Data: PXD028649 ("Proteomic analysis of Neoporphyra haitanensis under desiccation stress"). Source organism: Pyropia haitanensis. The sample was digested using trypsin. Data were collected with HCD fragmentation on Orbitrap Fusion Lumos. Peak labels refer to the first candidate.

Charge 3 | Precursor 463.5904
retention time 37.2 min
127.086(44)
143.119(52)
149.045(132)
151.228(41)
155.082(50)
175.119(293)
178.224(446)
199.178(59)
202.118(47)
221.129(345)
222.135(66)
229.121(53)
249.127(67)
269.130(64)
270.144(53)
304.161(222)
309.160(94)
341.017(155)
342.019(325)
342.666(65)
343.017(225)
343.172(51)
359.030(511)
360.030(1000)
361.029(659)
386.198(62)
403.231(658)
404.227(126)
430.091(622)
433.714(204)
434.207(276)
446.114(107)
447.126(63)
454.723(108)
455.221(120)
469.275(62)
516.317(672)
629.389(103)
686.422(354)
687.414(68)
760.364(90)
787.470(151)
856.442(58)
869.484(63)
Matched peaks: 175.12: y1 +R, 304.16: y2 +E, 403.23: y3 +V, 202.12: y3^2, 516.32: y4 +I, 686.42: y6 +GL, 787.47: y7 +T, 249.13: b2 +TF, 434.21: b4 +QG, 760.36: b8, 386.20: y3-NH3, 469.28: y9-H2O^2, 221.13: a2, 270.14: internal PAT
Leading candidate: TFQGPATGLIVER 0.99
Elemental formula: C62H101N17O19; Calculated mass: 1387.7460 Da; Precursor error: +2.4 ppm; Intensity explained: 37%; Cleavages seen: 9 of 12; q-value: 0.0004